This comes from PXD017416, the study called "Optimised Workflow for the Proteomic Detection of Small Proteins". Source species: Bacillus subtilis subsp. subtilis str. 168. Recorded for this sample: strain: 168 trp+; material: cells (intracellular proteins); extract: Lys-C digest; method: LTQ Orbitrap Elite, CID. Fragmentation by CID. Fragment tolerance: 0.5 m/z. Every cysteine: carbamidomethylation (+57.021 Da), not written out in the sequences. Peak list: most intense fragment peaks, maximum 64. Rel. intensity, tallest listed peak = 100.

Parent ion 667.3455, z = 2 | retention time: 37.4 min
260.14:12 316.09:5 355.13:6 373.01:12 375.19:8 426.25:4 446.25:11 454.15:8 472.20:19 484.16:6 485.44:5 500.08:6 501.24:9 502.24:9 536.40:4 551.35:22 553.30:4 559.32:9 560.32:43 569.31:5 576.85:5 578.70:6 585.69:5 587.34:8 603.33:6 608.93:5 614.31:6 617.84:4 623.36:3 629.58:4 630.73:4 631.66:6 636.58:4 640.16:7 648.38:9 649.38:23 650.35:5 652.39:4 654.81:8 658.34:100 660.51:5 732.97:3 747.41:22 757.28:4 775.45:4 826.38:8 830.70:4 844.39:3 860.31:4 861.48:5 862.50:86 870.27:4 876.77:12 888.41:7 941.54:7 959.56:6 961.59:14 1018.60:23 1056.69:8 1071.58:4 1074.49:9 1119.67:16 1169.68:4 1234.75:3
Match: VDTGVDSTLADLK, probability 99%
Elemental formula: C56H96N14O23
Mass error: -0.6 ppm
Share of listed intensity explained: 69%
Bonds covered: 11 of 12
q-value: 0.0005
Species: Bacillus subtilis
Measured neutral mass: 1332.676 Da
Specificity: one end was not made by the enzyme
Order not shown by the fragments: L12-K13
Labelled peaks: y2 = 260.14, b3 = 316.09, b4-H2O = 355.13, b4 = 373.01, y3 = 375.19, y4 = 446.25, b5-H2O = 454.15, b5 = 472.20, y11-H2O 2+ = 551.35, y5 = 559.32, y11 2+ = 560.32, b6-H2O = 569.31, b6 = 587.34, y12 2+ = 617.84, precursor-H2O 2+ = 658.34, y6 = 660.51, y7 = 747.41, b8-H2O = 757.28, b8 = 775.45, y8-H2O = 844.39, y8 = 862.50, b9 = 888.41, b10-H2O = 941.54, b10 = 959.56, y9 = 961.59, y10 = 1018.60, b11 = 1074.49, y11 = 1119.67, b12-H2O = 1169.68